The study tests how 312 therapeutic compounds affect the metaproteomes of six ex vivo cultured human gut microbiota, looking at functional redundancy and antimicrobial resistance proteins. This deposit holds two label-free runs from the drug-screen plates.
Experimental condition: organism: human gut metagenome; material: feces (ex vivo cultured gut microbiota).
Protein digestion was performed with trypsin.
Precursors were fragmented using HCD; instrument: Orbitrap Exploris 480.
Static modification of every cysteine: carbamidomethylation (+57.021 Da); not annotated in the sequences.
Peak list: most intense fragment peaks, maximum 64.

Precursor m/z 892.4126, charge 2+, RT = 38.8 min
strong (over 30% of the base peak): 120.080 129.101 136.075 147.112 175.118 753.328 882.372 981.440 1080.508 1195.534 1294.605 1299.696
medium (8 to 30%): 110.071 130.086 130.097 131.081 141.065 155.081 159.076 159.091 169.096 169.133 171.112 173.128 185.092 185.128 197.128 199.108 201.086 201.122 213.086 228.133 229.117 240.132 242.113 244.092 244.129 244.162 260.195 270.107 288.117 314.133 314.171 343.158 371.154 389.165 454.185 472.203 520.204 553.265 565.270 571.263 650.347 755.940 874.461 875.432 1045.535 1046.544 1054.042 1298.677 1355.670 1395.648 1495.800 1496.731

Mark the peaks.
175.118 [y(1)], 565.270 [y(4)], 753.328 [y(6)], 882.372 [y(7)], 981.440 [y(8)], 1080.508 [y(9)], 1195.534 [y(10)], 1294.605 [y(11)], 1395.648 [y(12)], 159.076 [b(2)], 288.117 [b(3)], 389.165 [b(4)], 141.065 [b(2)-H2O], 270.107 [b(3)-H2O], 371.154 [b(4)-H2O], 472.203 [b(5)-H2O], 571.263 [b(6)-H2O], 131.081 [a(2)], 173.128 [int(TV-CO)], 201.122 [int(TV)], 229.117 [int(VE)], 314.171 [int(VDV)], 120.080 [Imm-F]

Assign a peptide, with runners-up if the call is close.
GTETTVDVVEGMQFDR
Assignment confidence: very strong, 99%

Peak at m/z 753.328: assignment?
m/z 753.328 is identified as y(6), representing the last 6 residues (GMQFDR), charge 1+.

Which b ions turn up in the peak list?
b2, b3 and b4.